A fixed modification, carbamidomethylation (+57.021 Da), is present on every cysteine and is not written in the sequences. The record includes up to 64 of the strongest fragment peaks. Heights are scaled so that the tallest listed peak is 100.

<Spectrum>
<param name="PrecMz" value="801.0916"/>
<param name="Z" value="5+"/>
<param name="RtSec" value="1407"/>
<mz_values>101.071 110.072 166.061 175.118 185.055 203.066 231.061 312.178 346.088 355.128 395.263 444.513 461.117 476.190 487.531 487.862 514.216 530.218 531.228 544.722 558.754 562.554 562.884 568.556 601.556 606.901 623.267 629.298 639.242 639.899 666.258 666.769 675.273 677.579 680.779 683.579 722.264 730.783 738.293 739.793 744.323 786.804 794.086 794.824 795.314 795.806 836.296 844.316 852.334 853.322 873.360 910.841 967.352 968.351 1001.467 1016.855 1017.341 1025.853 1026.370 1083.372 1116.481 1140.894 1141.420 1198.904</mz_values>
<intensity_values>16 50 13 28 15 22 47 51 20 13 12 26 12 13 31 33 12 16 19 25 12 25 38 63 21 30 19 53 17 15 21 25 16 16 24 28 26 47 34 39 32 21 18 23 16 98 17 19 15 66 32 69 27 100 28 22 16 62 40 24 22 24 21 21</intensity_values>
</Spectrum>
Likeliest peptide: (fo)-HHTQDHQGHNEEQDDDDDDDDDDEDKEDSTEHR - 60%; alternatively HHT(fo)QDHQGHNEEQDDDDDDDDDDEDKEDSTEHR - 15%; alternatively none of these - 25%
Precursor neutral mass: 4000.422 Da
Matched peaks for the leading candidate: 101.07 [Imm-Q], 110.07 [Imm-H], 166.06 [b1+], 175.12 [y1+], 185.06 [int DS-H2O], 203.07 [int DS], 231.06 [int DD], 312.18 [y2+], 346.09 [int DDD], 461.12 [int DDDD], 476.19 [b8-H2O++], 514.22 [b4-H2O+], 544.72 [b9-H2O++], 558.75 [y9++], 623.27 [y10++], 629.30 [y5+], 666.26 [b11-H2O++], 666.77 [b11-NH3++], 675.27 [b11++], 680.78 [y11++], 730.78 [b12-H2O++], 738.29 [y12++], 739.79 [b12++], 744.32 [y6+], 786.80 [y13-H2O++], 794.82 [b13-H2O++], 795.31 [b13-NH3++], 795.81 [y13++], 844.32 [y14-H2O++], 852.33 [b14-H2O++], 853.32 [y14++], 873.36 [y7+], 910.84 [y15++], 967.35 [b16-H2O++], 968.35 [y16++], 1001.47 [y8+], 1016.86 [y17-H2O++], 1017.34 [y17-NH3++], 1025.85 [y17++], 1083.37 [y18++], 1116.48 [y9+], 1140.89 [y19++]

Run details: Sample species: Mus musculus. Experimental condition: genotype: wild type; material: heart; extract: integral membrane fraction (carbonate-extracted); time: adult. Proteins were subjected to digestion with trypsin.